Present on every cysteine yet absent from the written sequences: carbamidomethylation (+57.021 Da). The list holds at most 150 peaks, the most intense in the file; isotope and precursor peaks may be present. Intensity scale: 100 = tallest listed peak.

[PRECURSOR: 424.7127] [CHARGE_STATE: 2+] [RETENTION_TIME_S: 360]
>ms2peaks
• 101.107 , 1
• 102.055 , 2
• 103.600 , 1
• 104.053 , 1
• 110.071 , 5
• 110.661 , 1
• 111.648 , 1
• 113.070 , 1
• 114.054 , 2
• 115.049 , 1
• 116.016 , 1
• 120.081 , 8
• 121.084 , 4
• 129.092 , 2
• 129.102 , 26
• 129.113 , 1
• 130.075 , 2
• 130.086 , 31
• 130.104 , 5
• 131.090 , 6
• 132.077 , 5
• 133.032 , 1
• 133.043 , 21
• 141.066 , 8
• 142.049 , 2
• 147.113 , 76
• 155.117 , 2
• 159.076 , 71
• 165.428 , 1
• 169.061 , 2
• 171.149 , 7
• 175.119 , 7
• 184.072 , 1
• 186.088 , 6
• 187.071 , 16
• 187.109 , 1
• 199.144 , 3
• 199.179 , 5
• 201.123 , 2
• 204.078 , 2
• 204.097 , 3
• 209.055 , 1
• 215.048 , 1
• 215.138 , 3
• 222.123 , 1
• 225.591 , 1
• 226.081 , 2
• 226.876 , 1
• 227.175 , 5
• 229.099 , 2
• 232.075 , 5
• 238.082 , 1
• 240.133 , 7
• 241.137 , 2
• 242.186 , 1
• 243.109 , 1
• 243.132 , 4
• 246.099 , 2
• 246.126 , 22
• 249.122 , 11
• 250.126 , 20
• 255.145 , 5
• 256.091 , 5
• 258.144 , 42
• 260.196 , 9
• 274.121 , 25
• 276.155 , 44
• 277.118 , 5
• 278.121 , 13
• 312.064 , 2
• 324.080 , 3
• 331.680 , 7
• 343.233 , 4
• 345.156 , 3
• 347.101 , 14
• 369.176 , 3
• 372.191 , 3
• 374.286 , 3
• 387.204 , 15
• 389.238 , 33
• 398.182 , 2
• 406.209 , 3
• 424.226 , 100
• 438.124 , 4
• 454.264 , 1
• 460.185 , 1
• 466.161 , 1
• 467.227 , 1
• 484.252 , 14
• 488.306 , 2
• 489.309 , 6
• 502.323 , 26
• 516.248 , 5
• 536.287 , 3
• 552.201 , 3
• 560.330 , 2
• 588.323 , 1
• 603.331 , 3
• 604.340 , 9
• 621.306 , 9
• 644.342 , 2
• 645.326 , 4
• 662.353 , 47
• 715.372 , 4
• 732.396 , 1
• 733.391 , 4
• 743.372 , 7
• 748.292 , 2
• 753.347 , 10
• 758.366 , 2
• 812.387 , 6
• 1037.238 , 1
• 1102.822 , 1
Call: DACIIEK
Certainty: 99%
Elemental formula: C35H61N9O13S
Share of listed intensity explained: 59%
Cleavages seen: 6 of 6
Peak annotations:
- 101.11: imm(K)
- 102.06: imm(E)
- 129.10: y1-H2O
- 130.09: y1-NH3
- 131.09: y1-NH3 13C
- 133.04: imm(C(cam))
- 147.11: y1
- 159.08: a2
- 169.06: b2-H2O
- 187.07: b2
- 199.18: int II-CO
- 204.08: int AC-CO
- 215.14: int IE-CO
- 227.18: int II
- 232.08: int AC
- 243.13: int IE
- 246.13: int CI-CO
- 258.14: y2-H2O
- 274.12: int CI
- 276.16: y2
- 331.68: y5++
- 345.16: int ACI
- 347.10: b3
- 387.20: int CII
- 389.24: y3
- 460.19: b4
- 502.32: y4
- 516.25: int CIIE
- 644.34: y5-H2O
- 645.33: y5-NH3
- 662.35: y5
- 733.39: y6

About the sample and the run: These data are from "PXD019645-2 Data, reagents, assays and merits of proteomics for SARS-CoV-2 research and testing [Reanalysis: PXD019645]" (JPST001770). Enzyme used for proteolysis: trypsin. Instrument used: Orbitrap Fusion Lumos.